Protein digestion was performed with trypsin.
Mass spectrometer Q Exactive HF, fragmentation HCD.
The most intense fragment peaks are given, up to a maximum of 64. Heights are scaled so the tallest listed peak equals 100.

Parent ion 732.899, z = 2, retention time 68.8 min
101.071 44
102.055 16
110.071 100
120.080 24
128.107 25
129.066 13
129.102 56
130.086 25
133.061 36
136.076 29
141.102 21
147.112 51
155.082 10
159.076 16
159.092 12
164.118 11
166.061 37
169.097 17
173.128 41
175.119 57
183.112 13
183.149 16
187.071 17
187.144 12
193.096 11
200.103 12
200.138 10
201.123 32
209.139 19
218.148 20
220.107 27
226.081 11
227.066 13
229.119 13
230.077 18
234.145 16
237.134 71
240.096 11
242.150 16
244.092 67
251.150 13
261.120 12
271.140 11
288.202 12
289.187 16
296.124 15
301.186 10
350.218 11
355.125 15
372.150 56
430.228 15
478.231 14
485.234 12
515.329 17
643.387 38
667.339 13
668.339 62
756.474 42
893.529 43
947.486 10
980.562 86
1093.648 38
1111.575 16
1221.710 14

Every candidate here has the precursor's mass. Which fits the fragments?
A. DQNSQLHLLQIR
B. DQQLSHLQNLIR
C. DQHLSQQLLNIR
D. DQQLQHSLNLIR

Choice B, DQQLSHLQNLIR. b and y ions that find a matching peak: 4 for A, 12 for B, 6 for C and 9 for D.

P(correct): 0.99
Interpreted peaks:
* 175.119 = y1
* 288.202 = y2
* 515.329 = y4
* 643.387 = y5
* 756.474 = y6
* 893.529 = y7
* 980.562 = y8
* 1093.648 = y9
* 1221.710 = y10
* 244.092 = b2
* 372.150 = b3
* 485.234 = b4
* 226.081 = b2-H2O
* 227.066 = b2-NH3
* 355.125 = b3-NH3
* 101.071 = imm. Q
* 110.071 = imm. H